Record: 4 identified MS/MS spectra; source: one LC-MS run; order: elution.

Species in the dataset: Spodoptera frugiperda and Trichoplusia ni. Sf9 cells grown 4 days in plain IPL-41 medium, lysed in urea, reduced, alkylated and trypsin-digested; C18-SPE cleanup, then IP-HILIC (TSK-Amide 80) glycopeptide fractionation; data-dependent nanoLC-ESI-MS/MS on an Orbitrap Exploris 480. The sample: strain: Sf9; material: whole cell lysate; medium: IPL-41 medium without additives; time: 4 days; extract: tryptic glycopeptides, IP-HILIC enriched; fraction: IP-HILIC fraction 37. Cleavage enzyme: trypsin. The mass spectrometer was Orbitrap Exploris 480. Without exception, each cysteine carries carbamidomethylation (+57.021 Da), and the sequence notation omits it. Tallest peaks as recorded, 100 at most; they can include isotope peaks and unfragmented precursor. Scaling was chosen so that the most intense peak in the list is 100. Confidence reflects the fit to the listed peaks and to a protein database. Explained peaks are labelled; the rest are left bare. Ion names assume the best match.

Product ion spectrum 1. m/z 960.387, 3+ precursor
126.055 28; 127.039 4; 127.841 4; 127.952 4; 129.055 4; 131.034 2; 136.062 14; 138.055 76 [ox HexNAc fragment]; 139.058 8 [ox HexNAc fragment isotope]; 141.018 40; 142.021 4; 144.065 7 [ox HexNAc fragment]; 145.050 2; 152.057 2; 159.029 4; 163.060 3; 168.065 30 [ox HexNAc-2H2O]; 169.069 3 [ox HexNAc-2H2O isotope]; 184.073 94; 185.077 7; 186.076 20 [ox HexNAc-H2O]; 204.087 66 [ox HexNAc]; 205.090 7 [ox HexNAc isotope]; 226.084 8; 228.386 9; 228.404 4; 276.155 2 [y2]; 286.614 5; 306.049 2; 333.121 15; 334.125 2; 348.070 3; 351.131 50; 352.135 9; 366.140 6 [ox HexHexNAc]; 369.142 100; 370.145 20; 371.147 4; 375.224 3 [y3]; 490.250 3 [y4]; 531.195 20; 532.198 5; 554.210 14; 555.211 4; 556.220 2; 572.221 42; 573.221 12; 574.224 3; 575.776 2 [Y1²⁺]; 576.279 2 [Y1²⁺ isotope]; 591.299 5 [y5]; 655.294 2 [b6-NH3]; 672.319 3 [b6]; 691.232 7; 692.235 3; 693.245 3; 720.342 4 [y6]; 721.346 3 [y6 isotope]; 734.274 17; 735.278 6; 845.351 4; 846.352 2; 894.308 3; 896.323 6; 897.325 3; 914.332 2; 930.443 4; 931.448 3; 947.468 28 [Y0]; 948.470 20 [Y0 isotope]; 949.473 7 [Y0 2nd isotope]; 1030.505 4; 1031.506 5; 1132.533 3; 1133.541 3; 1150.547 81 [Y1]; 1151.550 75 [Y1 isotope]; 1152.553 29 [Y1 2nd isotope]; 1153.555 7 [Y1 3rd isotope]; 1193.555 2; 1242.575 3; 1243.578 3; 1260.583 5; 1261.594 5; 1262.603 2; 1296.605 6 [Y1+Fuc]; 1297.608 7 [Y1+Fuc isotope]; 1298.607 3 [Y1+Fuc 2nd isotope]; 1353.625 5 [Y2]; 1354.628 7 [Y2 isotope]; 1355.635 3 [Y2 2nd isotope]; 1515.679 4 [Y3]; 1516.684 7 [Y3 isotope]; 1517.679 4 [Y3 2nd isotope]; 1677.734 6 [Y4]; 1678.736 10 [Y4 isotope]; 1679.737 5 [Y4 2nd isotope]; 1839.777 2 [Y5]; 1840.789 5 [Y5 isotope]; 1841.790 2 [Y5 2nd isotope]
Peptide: IN(HexNAc4Hex6Fuc1)ETDVEK with an M+1 precursor (90%)
PTMs: an N-glycan of composition HexNAc4Hex6Fuc1 on N2
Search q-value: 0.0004
Observed mass: 2878.139 Da (M+1 peak)

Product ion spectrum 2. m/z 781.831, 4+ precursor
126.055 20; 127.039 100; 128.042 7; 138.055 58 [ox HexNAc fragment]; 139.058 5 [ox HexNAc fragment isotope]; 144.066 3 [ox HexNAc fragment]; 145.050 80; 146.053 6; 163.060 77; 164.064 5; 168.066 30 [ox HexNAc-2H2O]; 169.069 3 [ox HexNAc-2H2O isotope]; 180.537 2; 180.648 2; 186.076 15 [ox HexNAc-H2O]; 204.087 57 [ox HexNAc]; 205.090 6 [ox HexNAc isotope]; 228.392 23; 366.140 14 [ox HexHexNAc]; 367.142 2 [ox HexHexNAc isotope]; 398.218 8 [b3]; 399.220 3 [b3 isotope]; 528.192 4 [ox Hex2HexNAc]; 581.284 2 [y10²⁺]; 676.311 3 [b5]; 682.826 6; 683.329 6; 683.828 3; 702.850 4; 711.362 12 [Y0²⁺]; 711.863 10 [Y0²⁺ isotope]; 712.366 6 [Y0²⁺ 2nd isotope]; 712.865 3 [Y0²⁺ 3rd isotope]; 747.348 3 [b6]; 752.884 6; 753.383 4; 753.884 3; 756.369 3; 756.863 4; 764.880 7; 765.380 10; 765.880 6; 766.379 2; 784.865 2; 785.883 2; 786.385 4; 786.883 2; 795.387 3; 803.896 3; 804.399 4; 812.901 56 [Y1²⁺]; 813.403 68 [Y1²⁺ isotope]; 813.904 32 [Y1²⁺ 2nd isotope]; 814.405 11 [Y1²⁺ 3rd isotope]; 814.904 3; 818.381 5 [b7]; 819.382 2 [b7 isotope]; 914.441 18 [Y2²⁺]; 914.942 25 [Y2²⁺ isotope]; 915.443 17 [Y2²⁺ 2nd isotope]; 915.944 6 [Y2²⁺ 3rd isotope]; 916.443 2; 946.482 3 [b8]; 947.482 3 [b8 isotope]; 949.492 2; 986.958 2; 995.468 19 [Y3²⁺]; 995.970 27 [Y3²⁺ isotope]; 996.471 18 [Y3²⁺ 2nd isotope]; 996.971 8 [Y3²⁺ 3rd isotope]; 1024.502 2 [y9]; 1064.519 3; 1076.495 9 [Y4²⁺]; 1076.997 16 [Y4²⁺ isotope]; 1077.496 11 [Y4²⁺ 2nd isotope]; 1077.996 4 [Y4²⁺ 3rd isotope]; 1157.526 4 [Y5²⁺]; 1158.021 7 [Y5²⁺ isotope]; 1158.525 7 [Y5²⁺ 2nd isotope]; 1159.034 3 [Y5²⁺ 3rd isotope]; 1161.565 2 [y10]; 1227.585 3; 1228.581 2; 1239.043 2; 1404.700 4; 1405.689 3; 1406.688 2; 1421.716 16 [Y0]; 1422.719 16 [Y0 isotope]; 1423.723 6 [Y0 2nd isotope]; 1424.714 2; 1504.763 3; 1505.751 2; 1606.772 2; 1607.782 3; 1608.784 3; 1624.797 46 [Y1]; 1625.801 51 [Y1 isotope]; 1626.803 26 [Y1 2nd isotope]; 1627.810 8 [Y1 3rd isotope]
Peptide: LFHYDAAKN(HexNAc2Hex8)QSK (90%)
PTMs: an N-glycan of composition HexNAc2Hex8 on N9
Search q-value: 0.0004
Observed mass: 3123.295 Da

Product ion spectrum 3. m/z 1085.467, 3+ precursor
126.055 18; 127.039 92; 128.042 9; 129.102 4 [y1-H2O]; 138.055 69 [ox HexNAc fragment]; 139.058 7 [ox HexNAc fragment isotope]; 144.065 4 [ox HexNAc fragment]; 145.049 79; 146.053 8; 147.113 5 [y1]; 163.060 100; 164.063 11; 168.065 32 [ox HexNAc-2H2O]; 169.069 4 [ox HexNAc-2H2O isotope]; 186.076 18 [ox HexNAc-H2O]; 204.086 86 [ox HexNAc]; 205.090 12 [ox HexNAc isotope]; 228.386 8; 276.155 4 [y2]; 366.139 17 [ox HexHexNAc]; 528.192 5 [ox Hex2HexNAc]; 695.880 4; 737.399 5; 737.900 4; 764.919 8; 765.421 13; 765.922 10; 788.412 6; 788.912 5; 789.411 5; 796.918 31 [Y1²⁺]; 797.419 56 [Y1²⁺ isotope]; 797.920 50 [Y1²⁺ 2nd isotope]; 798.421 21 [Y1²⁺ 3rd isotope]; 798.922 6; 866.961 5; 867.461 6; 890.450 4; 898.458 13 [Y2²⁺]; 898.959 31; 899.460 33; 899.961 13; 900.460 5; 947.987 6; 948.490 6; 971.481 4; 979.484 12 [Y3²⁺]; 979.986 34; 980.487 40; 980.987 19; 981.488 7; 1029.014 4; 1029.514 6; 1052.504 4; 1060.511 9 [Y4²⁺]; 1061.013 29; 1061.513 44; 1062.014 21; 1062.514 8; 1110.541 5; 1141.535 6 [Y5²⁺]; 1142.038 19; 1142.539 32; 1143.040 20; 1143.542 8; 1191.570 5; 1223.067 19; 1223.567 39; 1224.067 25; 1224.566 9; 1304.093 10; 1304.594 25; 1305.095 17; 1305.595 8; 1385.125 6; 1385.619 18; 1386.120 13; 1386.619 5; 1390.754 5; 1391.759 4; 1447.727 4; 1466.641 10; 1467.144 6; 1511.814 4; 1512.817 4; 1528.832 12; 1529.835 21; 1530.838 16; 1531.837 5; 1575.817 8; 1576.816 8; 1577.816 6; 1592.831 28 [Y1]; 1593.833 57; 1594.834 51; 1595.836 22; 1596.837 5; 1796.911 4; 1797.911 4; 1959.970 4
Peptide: QRIQN(HexNAc2Hex9)LTM(ox)IEK (90%)
PTMs: an N-glycan of composition HexNAc2Hex9 on N5 and oxidation on M8
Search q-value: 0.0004
Observed mass: 3253.379 Da

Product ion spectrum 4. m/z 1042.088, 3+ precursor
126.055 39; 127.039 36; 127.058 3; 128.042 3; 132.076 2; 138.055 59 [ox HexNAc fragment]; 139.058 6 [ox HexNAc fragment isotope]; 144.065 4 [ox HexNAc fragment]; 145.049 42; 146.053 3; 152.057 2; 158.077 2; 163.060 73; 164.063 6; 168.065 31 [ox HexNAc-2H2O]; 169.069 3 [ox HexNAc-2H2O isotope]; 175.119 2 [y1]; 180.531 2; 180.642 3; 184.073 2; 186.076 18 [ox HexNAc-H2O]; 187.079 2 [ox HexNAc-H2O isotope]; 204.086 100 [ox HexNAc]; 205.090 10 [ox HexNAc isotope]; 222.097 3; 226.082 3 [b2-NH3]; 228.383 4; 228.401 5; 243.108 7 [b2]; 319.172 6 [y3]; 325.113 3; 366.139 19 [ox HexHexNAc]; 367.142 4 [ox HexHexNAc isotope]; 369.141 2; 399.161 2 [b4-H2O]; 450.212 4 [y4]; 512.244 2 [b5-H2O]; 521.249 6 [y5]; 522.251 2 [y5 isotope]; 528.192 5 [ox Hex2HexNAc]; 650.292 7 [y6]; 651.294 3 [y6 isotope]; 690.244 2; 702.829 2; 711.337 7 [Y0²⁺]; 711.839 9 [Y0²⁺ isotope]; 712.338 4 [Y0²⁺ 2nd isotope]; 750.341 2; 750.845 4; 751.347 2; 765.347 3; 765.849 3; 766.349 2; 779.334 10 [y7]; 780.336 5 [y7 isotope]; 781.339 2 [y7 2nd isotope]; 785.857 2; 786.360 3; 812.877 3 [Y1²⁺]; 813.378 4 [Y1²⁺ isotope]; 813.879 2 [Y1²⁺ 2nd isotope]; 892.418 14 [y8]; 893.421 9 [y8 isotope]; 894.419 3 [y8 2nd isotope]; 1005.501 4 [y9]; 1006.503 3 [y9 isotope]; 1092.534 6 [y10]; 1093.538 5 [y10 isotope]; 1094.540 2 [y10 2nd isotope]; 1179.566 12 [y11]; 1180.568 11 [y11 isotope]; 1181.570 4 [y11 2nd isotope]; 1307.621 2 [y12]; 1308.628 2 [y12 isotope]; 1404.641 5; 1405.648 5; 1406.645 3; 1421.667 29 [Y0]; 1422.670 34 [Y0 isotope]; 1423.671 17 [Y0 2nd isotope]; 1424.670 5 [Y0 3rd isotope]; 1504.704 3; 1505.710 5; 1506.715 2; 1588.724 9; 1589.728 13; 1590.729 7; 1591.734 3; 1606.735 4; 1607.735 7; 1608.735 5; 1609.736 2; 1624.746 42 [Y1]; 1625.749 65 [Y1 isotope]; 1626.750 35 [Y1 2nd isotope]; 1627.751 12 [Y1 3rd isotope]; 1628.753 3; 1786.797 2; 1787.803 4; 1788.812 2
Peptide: N(HexNAc2Hex8)QSSILEEAMGSR (90%)
PTMs: an N-glycan of composition HexNAc2Hex8 on N1
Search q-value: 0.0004
Observed mass: 3123.242 Da